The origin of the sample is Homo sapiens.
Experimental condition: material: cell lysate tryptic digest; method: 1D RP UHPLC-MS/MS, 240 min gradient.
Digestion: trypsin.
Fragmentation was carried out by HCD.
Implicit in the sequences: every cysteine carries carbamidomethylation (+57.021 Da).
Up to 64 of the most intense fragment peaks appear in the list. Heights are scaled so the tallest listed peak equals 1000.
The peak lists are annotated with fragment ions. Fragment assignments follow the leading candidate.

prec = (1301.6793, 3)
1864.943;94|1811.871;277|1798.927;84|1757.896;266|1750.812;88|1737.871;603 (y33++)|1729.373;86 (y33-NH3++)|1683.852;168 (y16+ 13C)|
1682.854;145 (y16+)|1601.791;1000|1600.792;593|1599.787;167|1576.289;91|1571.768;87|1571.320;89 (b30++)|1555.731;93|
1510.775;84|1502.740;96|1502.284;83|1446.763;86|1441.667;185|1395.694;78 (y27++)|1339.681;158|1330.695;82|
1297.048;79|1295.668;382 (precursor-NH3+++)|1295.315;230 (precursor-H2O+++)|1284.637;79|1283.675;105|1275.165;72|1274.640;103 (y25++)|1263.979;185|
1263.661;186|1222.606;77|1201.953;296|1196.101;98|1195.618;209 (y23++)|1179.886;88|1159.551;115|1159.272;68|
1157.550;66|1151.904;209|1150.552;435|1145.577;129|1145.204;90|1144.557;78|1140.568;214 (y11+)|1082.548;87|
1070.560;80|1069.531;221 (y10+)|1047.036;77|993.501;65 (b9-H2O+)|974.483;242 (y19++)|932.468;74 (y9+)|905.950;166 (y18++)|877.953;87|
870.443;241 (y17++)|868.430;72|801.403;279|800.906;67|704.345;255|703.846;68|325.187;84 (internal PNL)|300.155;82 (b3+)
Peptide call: DAIKPNLMQTLEGTPVFVHAGPFANIAHGNSSIIADR at M+1
Assignment confidence: 50%
Alternatives: DAIKPNLMQ(+0.98)TLEGTPVFVHAGPFANIAHGNSSIIADR (prob. 35%); DAIKPN(+0.98)LMQTLEGTPVFVHAGPFANIAHGNSSIIADR (prob. 5%)